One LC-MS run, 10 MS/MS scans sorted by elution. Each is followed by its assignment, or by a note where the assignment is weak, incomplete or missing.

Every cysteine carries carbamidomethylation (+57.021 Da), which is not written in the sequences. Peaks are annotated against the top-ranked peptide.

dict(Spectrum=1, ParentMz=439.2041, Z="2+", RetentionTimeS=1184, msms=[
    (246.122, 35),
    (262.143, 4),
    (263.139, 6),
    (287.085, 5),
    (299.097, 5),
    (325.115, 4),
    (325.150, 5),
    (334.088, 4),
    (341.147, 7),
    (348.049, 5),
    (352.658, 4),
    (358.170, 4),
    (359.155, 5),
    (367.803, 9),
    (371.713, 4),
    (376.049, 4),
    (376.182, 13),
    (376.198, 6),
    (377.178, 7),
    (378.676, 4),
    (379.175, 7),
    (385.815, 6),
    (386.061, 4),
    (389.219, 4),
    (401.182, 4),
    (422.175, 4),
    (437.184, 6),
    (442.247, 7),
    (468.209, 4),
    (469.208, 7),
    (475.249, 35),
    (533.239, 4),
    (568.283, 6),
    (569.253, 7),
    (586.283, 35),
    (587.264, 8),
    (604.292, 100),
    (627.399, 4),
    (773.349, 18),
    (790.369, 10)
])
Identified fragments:
  262.14 y2
  376.18 y3
  475.25 y4
  604.29 y5
  790.37 y6
  358.17 y3-H2O
  359.16 y3-NH3
  586.28 y5-H2O
  587.26 y5-NH3
  773.35 y6-NH3
  246.12 a2
Best candidate: SWEVNDK
Chance of being right: 99%

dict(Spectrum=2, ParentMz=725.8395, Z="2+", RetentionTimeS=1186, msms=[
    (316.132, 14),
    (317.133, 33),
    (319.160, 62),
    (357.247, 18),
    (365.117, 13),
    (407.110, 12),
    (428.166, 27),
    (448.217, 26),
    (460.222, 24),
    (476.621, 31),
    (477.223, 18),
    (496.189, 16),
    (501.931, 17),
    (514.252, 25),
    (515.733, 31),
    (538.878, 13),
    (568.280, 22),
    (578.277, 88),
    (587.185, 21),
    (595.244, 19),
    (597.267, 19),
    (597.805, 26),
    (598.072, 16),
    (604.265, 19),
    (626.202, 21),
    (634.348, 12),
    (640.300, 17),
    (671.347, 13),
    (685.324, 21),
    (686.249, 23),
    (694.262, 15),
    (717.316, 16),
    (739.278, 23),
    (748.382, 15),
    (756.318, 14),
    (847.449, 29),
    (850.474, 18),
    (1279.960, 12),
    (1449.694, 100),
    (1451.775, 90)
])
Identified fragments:
  319.16 y3
  477.22 y5
  578.28 y6
  748.38 y8
  847.45 y9
  756.32 b7-H2O
  717.32 p-NH3^2+
  316.13 internal-PAM(+15.99)
Best candidate: QPAM(+15.99)CVAVTGTN(+0.98)GK
Chance of being right: 25%

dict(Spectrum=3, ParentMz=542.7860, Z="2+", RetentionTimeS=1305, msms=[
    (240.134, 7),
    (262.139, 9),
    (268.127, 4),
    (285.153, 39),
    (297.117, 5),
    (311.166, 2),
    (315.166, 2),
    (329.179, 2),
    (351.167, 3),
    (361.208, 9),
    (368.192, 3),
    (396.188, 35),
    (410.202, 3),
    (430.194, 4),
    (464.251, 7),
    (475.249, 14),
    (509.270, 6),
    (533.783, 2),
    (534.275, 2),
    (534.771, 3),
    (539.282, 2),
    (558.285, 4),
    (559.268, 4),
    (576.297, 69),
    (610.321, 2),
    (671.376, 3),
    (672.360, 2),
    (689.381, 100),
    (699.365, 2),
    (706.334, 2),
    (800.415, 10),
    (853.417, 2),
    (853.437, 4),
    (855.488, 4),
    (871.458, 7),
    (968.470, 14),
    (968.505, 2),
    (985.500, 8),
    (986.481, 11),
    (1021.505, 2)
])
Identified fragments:
  262.14 y2
  361.21 y3
  475.25 y4
  576.30 y5
  689.38 y6
  985.50 y9
  268.13 b3
  396.19 b4
  509.27 b5
  610.32 b6
  558.29 y5-H2O
  559.27 y5-NH3
  671.38 y6-H2O
  672.36 y6-NH3
  800.42 y7-NH3
  871.46 y8-NH3
  968.47 y9-NH3
  240.13 a3
  368.19 a4
  533.78 p-H2O^2+
  534.28 p-NH3^2+
  297.12 internal-D(-18.01)AQ
  315.17 internal-TNV
  329.18 internal-ITN
  410.20 internal-D(-18.01)AQI
  430.19 internal-TNVD
Best candidate: VD(-18.01)AQITNVDK
Chance of being right: 85%

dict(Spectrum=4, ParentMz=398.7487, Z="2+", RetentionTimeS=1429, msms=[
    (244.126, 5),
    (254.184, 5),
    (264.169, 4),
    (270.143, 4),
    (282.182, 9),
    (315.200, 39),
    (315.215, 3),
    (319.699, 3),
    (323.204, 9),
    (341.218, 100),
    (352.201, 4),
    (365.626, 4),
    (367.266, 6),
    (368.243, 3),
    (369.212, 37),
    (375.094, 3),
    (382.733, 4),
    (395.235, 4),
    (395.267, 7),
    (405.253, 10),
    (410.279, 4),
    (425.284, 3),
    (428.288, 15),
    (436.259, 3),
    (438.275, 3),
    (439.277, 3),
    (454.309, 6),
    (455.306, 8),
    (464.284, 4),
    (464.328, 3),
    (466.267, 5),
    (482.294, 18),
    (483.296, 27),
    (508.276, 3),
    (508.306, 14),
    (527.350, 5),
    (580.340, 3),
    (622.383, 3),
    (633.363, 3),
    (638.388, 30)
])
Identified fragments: no assignments
Best candidate: no confident match

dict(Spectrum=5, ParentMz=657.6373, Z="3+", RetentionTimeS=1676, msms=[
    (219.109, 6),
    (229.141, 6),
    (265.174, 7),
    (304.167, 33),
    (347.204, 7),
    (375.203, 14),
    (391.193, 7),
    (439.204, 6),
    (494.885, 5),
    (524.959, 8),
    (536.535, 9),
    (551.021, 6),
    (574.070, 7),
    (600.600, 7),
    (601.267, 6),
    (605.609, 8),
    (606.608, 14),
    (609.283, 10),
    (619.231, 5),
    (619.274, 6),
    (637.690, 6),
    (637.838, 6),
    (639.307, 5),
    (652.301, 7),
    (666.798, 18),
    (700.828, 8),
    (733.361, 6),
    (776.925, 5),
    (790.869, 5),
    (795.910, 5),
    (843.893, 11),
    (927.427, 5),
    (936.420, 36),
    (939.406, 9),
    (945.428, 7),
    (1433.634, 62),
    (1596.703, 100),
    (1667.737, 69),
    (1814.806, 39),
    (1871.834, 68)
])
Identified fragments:
  609.28 y10^2+
  666.80 y11^2+
  1433.63 y12
  1596.70 y13
  1667.74 y14
  1814.81 y15
  605.61 y15^3+
  1871.83 y16
  936.42 y16^2+
  304.17 b3
  375.20 b4
  639.31 b6
  619.27 b11^2+
  927.43 y16-H2O^2+
Best candidate: VGFAYTDT(-18.01)DRENYNPAR
Chance of being right: 45%
Other possibilities: VGFAYTDTD(-18.01)RENYNPAR (confidence 20%); VGFAYTDTDRE(-18.01)NYNPAR (confidence 20%)
The site of the modification is ambiguous.

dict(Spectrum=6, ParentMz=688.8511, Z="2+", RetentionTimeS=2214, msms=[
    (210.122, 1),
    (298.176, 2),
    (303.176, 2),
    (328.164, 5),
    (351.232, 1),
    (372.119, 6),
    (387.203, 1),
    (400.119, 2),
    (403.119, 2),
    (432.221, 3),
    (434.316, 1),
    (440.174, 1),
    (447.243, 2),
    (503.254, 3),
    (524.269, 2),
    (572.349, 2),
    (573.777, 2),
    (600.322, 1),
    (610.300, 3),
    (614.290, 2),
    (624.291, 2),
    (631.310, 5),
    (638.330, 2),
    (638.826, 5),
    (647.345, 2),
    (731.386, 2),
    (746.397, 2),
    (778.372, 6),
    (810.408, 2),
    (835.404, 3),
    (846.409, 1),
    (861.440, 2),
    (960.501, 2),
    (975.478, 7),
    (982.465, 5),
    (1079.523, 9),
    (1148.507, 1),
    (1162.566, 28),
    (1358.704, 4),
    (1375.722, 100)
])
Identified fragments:
  303.18 y2
  432.22 y3
  503.25 y4
  631.31 y5
  778.37 y6
  835.40 y7
  982.47 y8
  1079.52 y9
  1162.57 y10
  638.33 y11^2+
  298.18 b3
  746.40 b7
  614.29 y5-NH3
  328.16 internal-T(-18.01)PF
Best candidate: TLT(-18.01)PFGFQAEQR
Chance of being right: 90%

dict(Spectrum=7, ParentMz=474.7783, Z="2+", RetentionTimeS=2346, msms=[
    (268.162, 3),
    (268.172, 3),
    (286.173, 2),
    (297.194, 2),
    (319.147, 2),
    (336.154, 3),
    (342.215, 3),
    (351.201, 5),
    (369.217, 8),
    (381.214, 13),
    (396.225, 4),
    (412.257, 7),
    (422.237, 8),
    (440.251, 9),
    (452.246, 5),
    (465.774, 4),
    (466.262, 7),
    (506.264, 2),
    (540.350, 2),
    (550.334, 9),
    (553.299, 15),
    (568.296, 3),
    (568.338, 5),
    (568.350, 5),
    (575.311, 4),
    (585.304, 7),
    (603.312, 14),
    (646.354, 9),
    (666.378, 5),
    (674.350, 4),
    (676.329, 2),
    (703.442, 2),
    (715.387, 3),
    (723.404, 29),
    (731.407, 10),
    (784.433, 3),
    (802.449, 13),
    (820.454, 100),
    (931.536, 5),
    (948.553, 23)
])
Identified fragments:
  381.21 y3
  452.25 y4
  553.30 y5
  666.38 y6
  723.40 y7
  820.45 y8
  568.35 b6
  731.41 b7
  802.45 b8
  550.33 b6-H2O
  784.43 b8-H2O
  540.35 a6
  465.77 p-H2O^2+
  466.26 p-NH3^2+
  948.55 p
  336.15 internal-TAY
  440.25 internal-PGLTA
  603.31 internal-PGLTAY
Best candidate: KPGLTAYAK
Chance of being right: 99%

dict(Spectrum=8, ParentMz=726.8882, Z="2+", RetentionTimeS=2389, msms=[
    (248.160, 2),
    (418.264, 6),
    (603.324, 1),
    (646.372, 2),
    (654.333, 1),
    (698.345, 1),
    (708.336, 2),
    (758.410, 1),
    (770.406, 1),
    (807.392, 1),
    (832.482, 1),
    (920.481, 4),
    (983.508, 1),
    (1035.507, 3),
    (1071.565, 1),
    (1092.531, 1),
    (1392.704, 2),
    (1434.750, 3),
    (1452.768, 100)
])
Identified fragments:
  248.16 y2
  418.26 y4
  646.37 y6
  832.48 y8
  708.34 b7
  807.39 b8
  920.48 b9
  1035.51 b10
  1092.53 b11
  1452.77 p
Best candidate: HT(-18.01)ASLESVLDGLTK
Chance of being right: 40%
Other possibilities: HTAS(-18.01)LESVLDGLTK (confidence 30%); HTASLE(-18.01)SVLDGLTK (confidence 15%)
The site of the modification is ambiguous.

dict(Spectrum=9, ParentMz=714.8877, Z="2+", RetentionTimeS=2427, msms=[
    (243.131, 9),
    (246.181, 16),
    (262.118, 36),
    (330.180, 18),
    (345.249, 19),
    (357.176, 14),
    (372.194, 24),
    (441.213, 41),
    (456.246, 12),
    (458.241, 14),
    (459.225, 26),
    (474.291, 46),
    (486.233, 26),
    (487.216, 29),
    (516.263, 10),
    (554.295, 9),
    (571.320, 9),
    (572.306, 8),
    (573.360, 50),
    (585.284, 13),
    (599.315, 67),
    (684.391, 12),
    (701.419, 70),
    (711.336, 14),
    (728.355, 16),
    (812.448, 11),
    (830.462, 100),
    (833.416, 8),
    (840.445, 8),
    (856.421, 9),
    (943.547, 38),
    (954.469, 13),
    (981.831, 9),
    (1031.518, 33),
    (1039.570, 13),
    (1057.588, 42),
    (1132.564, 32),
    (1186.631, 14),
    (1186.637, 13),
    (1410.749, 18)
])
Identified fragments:
  246.18 y2
  345.25 y3
  474.29 y4
  573.36 y5
  701.42 y6
  830.46 y7
  943.55 y8
  1057.59 y9
  372.19 b3
  486.23 b4
  599.32 b5
  728.36 b6
  856.42 b7
  684.39 y6-NH3
  812.45 y7-H2O
  1039.57 y9-H2O
  1186.64 y10-H2O
  711.34 b6-NH3
  458.24 a4
  571.32 a5
  262.12 internal-FN
  357.18 internal-NLE
  456.25 internal-QVEV
Best candidate: (-18.01)-EIFNLEQVEVVK
Chance of being right: 70%

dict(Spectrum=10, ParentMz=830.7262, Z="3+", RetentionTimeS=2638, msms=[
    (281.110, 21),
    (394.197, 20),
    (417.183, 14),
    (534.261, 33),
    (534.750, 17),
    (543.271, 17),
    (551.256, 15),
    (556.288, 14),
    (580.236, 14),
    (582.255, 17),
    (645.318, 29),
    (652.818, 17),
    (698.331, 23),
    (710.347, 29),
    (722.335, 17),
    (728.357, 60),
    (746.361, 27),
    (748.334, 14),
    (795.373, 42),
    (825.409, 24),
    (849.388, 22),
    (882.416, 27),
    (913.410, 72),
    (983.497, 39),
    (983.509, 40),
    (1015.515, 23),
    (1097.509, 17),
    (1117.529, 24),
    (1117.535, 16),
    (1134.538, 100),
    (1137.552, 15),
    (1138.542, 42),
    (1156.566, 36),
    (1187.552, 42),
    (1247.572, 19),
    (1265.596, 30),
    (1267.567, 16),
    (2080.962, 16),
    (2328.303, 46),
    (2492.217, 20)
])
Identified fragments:
  551.26 y5
  698.33 y6
  795.37 y7
  882.42 y8
  1187.55 y11
  1156.57 b12
  534.75 y10-H2O^2+
  1137.55 y22-H2O^2+
  1138.54 b12-H2O
Best candidate: TPANVNTTNATAFTGFSPFGFN(+0.98)GR
Chance of being right: 85%

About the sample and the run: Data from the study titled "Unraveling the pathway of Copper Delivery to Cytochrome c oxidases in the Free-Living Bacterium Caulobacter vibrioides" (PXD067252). Source species: Caulobacter vibrioides NA1000. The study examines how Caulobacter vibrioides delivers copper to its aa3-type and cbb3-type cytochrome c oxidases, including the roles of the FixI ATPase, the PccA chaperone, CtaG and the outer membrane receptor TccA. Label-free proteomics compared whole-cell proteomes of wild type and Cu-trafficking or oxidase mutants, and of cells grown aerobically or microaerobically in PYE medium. Recorded for this sample: strain: NA1000; material: whole cells. Digestion was done with trypsin. Instrument: timsTOF Pro.